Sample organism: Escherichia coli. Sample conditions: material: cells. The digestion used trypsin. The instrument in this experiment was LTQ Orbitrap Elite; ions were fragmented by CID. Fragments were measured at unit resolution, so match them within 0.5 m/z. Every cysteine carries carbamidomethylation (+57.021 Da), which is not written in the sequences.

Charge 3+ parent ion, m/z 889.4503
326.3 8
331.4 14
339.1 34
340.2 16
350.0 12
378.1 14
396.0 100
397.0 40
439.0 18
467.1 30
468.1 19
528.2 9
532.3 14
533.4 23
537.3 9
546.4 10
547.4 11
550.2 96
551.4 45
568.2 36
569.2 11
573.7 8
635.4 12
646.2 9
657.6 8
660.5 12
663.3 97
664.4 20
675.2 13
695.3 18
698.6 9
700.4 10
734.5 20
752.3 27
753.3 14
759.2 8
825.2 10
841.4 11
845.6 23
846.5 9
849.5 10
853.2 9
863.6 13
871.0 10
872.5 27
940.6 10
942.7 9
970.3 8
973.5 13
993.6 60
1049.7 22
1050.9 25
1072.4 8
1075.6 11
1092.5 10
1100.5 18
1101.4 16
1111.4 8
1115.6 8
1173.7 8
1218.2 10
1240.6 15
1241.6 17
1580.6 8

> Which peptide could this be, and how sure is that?
1. (pyro)-QLNGATIAEPAPYRDIQGLEHFDK, probability 99%

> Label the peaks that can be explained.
{"y4": 546.4, "y5 +E": 675.2, "y8 +QGL": 973.5, "y17++": 993.6, "y18+++ +I": 700.4, "y19++ +T": 1100.5, "b3 +(pyro)-QLN": 339.1, "b4 +G": 396.0, "b5 +A": 467.1, "b6 +T": 568.2, "b8 +IA": 752.3, "b12++": 573.7, "b15 +YRD": 1580.6, "y4-H2O": 528.2, "b4-H2O": 378.1, "b6-H2O": 550.2, "b13-H2O++": 646.2, "b6 isotope": 569.2, "b8 isotope": 753.3}